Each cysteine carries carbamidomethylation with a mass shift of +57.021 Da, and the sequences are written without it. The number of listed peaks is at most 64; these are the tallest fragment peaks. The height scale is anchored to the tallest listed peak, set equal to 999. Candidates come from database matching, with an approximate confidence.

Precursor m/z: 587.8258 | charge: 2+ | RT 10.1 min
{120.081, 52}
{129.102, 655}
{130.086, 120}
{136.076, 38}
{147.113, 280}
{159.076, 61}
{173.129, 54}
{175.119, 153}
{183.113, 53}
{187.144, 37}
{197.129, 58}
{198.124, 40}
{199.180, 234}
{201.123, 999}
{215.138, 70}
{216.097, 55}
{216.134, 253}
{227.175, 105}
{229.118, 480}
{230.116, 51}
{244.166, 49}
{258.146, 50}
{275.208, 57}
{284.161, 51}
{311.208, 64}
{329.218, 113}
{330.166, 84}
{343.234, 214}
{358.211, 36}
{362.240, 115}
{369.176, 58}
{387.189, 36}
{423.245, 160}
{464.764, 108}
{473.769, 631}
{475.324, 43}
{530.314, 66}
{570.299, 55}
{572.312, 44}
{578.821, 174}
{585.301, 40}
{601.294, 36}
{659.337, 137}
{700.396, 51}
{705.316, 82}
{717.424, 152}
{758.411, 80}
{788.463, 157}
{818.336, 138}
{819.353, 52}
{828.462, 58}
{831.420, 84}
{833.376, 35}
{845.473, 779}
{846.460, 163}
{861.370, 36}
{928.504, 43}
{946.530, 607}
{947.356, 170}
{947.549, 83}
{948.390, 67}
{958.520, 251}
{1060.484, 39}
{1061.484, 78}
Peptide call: DLTGAQNLSKK
Confidence in the match: very strong
Next best: none in contention
Modified residues: none | Molecular formula: C49H87N15O18 | Theoretical neutral mass: 1173.6354 Da | Precursor error: +1.4 ppm | Share of listed intensity explained: 62% | Backbone bonds with an ion: 9 of 10 | From protein: Spectrin alpha chain, non-erythrocytic 1 (Sptan1, A0A2B4S4N9) | Location: 825-835 | Protein's organism: Stylophora pistillata | Precursor neutral mass: 1173.637 Da | Order not fixed by the main ion series: Q6-N7
Ions assigned: 129.102 (y1-18); 130.086 (y1-17); 147.113 (y1); 159.076 (internal TG); 187.144 (internal LT-28); 197.129 (internal LT-18); 198.124 (internal SK-18); 201.123 (a2); 215.138 (internal LT); 216.134 (internal SK); 229.118 (b2); 230.116 (internal TGA); 275.208 (y2); 311.208 (internal LSK-18); 329.218 (internal LSK); 330.166 (b3); 362.240 (y3); 369.176 (b4-18); 387.189 (b4); 423.245 (y8(2+)); 464.764 (y9-18(2+)); 473.769 (y9(2+)); 475.324 (y4); 530.314 (y10(2+)); 578.821 (p-18(2+)); 700.396 (y6-17); 717.424 (y6); 788.463 (y7); 828.462 (y8-17); 946.530 (y9)

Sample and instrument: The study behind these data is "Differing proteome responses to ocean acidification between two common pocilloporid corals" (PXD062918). Source species: Stylophora pistillata. Sample details: material: whole body tissue; treatment: seawater pCO2 ~940 ppm; time: 62 days; medium: seawater at 28 C; method: Q Exactive HF, label-free. The digest was prepared with trypsin. Fragmentation used: HCD.